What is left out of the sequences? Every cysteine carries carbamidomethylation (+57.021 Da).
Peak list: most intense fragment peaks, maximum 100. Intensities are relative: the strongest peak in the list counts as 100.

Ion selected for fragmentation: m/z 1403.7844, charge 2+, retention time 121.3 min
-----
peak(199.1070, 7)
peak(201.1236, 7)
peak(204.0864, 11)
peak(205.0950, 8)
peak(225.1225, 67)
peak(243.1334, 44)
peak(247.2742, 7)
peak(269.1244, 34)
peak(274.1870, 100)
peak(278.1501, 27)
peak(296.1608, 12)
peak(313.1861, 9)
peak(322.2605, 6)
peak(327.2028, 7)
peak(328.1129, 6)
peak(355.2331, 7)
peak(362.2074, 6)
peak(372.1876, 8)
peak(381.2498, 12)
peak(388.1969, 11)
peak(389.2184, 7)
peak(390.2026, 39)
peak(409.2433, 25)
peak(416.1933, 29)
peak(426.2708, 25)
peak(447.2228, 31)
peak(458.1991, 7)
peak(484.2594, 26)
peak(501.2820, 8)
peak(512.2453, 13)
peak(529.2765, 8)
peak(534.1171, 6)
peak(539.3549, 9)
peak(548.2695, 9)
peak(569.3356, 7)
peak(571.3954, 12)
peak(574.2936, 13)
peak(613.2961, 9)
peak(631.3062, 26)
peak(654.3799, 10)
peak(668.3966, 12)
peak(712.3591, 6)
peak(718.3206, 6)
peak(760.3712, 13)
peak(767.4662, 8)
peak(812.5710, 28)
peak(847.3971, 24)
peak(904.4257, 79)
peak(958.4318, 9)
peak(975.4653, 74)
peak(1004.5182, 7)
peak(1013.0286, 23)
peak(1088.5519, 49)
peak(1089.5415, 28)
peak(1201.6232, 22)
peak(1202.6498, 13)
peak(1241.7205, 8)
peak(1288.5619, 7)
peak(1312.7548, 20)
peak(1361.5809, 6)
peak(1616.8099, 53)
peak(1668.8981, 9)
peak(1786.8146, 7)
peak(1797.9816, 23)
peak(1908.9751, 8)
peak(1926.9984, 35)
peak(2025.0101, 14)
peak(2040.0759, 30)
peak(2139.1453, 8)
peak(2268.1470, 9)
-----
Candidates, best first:
1. VAIAALEVLEEENLAENADKLGIILR (confidence 90%)
Mods: none
Calculated mass: 2805.5488 Da
Error: +1.9 ppm
Bond coverage: 11 of 25
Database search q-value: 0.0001
Taxon: Homo sapiens
Measured neutral mass: 2805.554 Da
Residues whose order the peaks leave open: V1-A4, E11-L14, E16-D19, K20-L21, G22-R26
Identified fragments:
355.2331 b4
426.2708 b5
539.3549 b6
571.3954 y5
668.3966 b7
767.4662 b8
812.5710 y7
1241.7205 y11
1312.7548 y12
1797.9816 y16
1926.9984 y17
2139.1453 y19

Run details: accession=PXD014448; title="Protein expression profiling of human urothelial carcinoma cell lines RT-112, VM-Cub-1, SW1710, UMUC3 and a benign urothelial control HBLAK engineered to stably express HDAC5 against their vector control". Taxonomy: Homo sapiens. Cleavage enzyme: trypsin. Mass spectrometer: Q Exactive. Fragmentation method: HCD.